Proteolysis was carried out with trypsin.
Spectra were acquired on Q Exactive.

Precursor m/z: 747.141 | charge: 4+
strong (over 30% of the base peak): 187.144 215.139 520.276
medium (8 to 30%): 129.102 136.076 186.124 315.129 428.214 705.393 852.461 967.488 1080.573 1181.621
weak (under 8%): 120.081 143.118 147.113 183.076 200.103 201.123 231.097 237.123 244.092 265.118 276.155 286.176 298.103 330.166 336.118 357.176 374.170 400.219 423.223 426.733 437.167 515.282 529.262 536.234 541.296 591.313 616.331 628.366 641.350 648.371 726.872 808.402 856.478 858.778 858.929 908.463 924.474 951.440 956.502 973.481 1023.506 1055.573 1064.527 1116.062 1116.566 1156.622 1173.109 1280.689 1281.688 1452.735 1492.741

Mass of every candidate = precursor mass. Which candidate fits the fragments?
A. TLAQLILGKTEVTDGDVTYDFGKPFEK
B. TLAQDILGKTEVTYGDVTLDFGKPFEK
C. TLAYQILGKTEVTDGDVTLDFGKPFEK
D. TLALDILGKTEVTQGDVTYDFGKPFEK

B

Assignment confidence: confident, 99%
Marked peaks: 187.144 is a2, 520.276 is y4, 215.139 is b2, 1181.621 is y10, 967.488 is y8, 852.461 is y7, 315.129 is internal-AQD, 1080.573 is y9, 705.393 is y6, 136.076 is immonium Y, 129.102 is y1-H2O, 186.124 is internal-GK, 428.214 is internal-LAQD, 1452.735 is y13, 726.872 is y13++, 200.103 is internal-AQ, 336.118 is internal-YGD, 201.123 is internal-VT, 858.929 is y15++, 237.123 is internal-TY-CO, 286.176 is b3, 808.402 is y14++, 591.313 is y10++, 437.167 is internal-TYGD, 244.092 is internal-QD, 426.733 is y7++, 330.166 is internal-TEV, 374.170 is internal-PFE, 1116.566 is y20++ iso1, 1281.688 is y11 iso1, 924.474 is y25+++, 1280.689 is y11, 147.113 is y1, 648.371 is y5, 276.155 is y2, 120.081 is immonium F, 231.097 is internal-TE, 1023.506 is y18++, 423.223 is y3, 265.118 is internal-TY, 1116.062 is y20++, 908.463 is y16++, 357.176 is internal-QDI, 529.262 is b5